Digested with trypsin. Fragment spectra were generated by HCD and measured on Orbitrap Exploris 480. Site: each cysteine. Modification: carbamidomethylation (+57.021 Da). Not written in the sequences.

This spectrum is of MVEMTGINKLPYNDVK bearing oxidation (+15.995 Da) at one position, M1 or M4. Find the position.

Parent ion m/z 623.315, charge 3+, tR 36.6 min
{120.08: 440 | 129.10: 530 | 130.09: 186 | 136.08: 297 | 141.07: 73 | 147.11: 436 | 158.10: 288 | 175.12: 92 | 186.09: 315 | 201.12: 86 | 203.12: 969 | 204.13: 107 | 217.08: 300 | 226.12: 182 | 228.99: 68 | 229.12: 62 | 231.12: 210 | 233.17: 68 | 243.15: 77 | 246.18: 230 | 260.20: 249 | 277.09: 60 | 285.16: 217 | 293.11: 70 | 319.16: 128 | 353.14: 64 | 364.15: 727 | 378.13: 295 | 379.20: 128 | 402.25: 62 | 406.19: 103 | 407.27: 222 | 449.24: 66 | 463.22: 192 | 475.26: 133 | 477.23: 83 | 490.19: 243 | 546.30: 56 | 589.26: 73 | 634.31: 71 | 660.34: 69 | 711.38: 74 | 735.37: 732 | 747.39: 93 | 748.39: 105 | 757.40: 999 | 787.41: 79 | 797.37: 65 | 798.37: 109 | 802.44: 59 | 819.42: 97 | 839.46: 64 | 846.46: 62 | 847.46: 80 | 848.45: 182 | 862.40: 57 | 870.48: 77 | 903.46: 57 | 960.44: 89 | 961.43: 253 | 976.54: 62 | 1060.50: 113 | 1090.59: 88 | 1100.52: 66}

It sits on M4: MVEM[Oxidation]TGINKLPYNDVK. Ion evidence (b2 at 231.12 and y14(2+) at 819.42) fits M4, not M1.

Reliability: 0.99
Peaks accounted for: y1-18 (129.10) | y1-17 (130.09) | imm. Y (136.08) | y1 (147.11) | a2 (203.12) | b2 (231.12) | y2 (246.18) | int GIN (285.16) | y4 (475.26) | int PYND (490.19) | int PYNDV (589.26) | y6 (735.37) | y14-64(2+) (787.41) | y14(2+) (819.42) | y7 (848.45) | y8 (976.54) | y9 (1090.59)